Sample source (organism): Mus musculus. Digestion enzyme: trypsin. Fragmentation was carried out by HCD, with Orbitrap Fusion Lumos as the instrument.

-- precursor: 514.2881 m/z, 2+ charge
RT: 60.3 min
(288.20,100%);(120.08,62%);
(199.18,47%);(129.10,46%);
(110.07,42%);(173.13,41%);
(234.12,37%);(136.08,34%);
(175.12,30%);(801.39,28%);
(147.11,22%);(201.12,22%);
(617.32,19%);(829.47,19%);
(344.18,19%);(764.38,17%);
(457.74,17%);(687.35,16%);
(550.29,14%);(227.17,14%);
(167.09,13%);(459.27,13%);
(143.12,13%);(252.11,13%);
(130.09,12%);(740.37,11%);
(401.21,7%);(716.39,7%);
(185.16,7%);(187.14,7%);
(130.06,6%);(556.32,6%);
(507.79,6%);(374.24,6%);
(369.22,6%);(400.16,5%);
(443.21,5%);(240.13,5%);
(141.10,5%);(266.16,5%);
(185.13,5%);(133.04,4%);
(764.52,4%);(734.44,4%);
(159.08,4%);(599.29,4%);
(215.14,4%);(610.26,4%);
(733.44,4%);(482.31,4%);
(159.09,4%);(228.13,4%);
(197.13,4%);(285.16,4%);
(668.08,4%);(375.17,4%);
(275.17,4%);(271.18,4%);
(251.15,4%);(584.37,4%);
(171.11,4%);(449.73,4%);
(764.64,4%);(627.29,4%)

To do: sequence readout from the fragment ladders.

The precursor ion (m/z 514.2881, charge 2+) has a neutral mass of 1026.562 Da.

For the y series, read from the C-terminus and start from water plus a proton (19.018):
y1 175.12: +156.10 = R
y2 288.20: +113.08 = L/I
y4 550.29: +262.09 = a gap (could be D + F, or M + M, in either order)
y5 687.35: +137.06 = H
y6 801.39: +114.04 = N
Difference between MH+ and the last y ion: 226.18 = maybe L/I + L/I

Beginning at a proton (1.007), read the b ions from the N-terminus:
b2 227.17: +226.16 = maybe L/I + L/I
b 740.37: +513.20 = an open gap
Last b ion to MH+ minus water: 269.19 = a gap (could be L/I + R, in either order)

Putting the steps together: [226.16]NH[262.09]LR. This is not a full sequence. Each L may be isoleucine.

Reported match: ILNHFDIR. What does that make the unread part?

- IL: calculated 226.168, observed 226.16
- FD: calculated 262.095, observed 262.09
Peptide mass: 1026.561 Da (calculated).

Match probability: 99%
Assignments: {"imm(H)": 110.07, "imm(F)": 120.08, "y1": 175.12, "a2": 199.18, "b2": 227.17, "internal LN": 228.13, "internal NH": 252.11, "y2-NH3": 271.18, "y2": 288.20, "y5^2": 344.18, "internal HFD": 400.16, "y6^2": 401.21, "y7^2": 457.74, "y4": 550.29, "y5": 687.35, "b6": 740.37, "y6": 801.39}